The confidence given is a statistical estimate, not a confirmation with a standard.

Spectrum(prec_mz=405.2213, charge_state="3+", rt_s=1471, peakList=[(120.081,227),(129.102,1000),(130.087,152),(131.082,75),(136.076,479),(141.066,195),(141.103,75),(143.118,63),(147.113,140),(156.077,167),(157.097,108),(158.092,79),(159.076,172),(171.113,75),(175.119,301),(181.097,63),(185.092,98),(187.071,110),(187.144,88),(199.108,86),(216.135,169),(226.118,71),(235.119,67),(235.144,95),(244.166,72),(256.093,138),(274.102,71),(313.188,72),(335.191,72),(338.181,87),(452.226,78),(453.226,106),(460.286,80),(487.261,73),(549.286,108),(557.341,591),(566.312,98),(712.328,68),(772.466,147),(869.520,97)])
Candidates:
- ADSAPSKPTIAR	near certain
Elemental formula: C51H88N16O18
Mass error: -3.4 ppm
Share of listed intensity explained: 30%
Backbone bonds with an ion: 7 of 11
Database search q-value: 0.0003
Measured neutral mass: 1212.642 Da
Ion assignments: 158.092 (y1-NH3); 159.076 (a2); 175.119 (y1); 187.071 (b2); 256.093 (b3-H2O); 274.102 (b3); 313.188 (internal PSK); 460.286 (y4); 557.341 (y5); 772.466 (y7); 869.520 (y8)

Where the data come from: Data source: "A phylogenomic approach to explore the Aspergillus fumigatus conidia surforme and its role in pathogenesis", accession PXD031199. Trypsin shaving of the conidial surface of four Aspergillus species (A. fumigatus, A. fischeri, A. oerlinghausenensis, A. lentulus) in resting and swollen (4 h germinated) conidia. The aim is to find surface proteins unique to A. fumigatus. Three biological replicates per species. The sample: material: conidial surface peptides (trypsin shaving); medium: potato dextrose agar. Digestion protease: trypsin. Instrument of acquisition: Q Exactive HF.